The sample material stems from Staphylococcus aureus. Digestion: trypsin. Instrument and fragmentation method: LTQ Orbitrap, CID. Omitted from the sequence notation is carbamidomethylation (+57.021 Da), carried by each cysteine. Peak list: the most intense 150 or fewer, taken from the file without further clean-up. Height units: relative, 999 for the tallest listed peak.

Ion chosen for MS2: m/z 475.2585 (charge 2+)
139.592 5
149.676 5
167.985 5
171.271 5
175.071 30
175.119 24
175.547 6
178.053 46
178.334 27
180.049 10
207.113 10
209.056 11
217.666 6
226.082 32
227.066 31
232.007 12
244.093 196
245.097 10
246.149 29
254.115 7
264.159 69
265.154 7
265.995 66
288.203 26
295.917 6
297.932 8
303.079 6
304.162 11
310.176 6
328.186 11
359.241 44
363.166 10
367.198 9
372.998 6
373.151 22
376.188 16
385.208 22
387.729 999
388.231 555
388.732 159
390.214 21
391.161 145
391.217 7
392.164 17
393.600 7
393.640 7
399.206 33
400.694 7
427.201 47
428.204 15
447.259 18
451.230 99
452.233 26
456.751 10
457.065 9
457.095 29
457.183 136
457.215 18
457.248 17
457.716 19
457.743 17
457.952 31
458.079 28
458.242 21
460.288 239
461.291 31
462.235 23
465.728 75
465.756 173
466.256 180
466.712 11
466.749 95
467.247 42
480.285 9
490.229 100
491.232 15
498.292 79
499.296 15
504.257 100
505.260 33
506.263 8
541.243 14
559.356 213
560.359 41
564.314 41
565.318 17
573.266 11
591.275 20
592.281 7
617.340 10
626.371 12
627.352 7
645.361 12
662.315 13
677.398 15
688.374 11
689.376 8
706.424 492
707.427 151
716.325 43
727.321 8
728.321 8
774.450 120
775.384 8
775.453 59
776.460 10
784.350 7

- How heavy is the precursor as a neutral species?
  In daltons, 948.502, from (m/z − 1.00728) × 2.

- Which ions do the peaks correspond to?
  175.119,y1
226.082,b2-H2O
227.066,b2-NH3
244.093,b2
245.097,b2 iso1
288.203,y2
359.241,y3
363.166,a3
373.151,b3-H2O
391.161,b3
392.164,b3 iso1
460.288,y4
461.291,y4 iso1
462.235,a4
466.256,parent-H2O^2+
466.749,parent-NH3^2+
467.247,parent-NH3^2+ iso1
490.229,b4
491.232,b4 iso1
559.356,y5
560.359,y5 iso1
573.266,b5-H2O
591.275,b5
592.281,b5 iso1
662.315,b6
706.424,y6
707.427,y6 iso1

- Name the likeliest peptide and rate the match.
  DQFVTALR (confidence 99%)

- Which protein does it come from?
  2-ketogluconate reductase (QU38_11260, A0AA40JMF3), residues 37 to 44 (not unique: other genes encoding it, 10).

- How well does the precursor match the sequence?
  Theory gives m/z 475.2587; the error is then -0.5 ppm.

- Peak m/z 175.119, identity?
  m/z: 175.119 | Ion: y1 | Description: the last residue (R), charge 1+

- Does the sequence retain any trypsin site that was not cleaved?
  Zero missed sites.